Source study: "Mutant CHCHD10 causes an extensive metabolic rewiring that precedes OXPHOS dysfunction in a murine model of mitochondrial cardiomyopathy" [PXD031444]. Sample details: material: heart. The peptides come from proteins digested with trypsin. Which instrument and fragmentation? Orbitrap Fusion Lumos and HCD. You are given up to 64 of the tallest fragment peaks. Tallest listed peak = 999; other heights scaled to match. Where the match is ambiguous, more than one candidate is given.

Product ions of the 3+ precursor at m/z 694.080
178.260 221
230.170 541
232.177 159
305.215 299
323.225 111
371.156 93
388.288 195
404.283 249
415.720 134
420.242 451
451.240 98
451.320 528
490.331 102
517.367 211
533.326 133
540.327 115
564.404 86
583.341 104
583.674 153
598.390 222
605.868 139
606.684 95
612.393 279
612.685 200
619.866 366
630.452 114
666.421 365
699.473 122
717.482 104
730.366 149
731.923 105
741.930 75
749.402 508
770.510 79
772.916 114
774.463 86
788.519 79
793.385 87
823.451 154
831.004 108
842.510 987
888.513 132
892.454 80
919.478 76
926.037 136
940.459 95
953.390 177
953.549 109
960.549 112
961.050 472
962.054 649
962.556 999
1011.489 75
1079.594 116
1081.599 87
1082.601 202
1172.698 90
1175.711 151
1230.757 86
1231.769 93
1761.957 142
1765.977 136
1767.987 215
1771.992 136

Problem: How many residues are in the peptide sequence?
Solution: Number of residues: 10.

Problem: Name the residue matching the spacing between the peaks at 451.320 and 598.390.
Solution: The gap comes to 147.070. The residue that fits is phenylalanine (F), residue mass 147.068.

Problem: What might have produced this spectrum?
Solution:
1. [TMTpro]-DITN[Deamidated]GK[TMTpro]PFFK[TMTpro], probability 99%

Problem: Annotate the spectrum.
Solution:
305.215 → cleaved tag
420.242 → b1
451.320 → y1
533.326 → b2
598.390 → y2
619.866 → b6^2
666.421 → y6^2
741.930 → b8^2
749.402 → b4
774.463 → y8^2
831.004 → y9^2
842.510 → y4